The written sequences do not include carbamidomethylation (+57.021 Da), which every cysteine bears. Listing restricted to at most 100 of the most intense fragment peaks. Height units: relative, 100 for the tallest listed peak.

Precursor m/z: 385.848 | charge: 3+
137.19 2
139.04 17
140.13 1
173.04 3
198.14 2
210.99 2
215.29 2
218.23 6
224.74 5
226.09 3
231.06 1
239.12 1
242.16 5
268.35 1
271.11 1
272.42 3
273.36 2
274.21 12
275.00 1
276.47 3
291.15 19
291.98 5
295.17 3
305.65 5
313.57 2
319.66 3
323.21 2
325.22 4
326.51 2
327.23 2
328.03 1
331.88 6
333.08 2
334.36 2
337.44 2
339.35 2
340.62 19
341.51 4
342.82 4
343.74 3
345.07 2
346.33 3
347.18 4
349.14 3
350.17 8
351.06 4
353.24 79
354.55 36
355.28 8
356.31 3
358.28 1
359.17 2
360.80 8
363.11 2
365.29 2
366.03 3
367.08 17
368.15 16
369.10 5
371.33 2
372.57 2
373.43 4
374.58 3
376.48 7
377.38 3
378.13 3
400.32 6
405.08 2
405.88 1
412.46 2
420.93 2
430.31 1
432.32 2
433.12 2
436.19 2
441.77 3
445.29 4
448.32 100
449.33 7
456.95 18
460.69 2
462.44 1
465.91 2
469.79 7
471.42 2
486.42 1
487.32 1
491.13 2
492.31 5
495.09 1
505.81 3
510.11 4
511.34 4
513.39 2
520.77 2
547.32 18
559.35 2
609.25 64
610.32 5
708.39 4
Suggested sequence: S[Phospho]VKDVVDDAK
Est. probability: 99%
Modifications: phosphorylation on S1; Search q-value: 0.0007; Observed mass: 1154.522 Da; Order taken from the database: S1-V5, A9-K10
Assignments: 218.23 y2 | 274.21 y5(2+) | 353.24 precursor-98(3+) | 354.55 b6(2+) | 367.08 a3 | 448.32 y4 | 449.33 y4 13C | 511.34 b5-98 | 547.32 y5 | 609.25 b5 | 708.39 b6

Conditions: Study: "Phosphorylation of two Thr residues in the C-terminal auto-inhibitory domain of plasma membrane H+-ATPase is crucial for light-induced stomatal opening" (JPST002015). In terms of species, the sample is from Arabidopsis thaliana. Guard cell protoplasts stopped with TCA; urea lysis, reduction/alkylation, Lys-C/trypsin digestion, phosphopeptide enrichment by HAMMOC (lactic acid-modified titania); nanoLC-MS/MS on C18, LTQ-Orbitrap, DDA top-10. Experimental condition: material: guard cell protoplasts; extract: phosphopeptides (HAMMOC enrichment). The peptides come from proteins digested with trypsin. The measurements were made on LTQ Orbitrap. Fragments were measured at unit resolution, so match them within 0.5 m/z.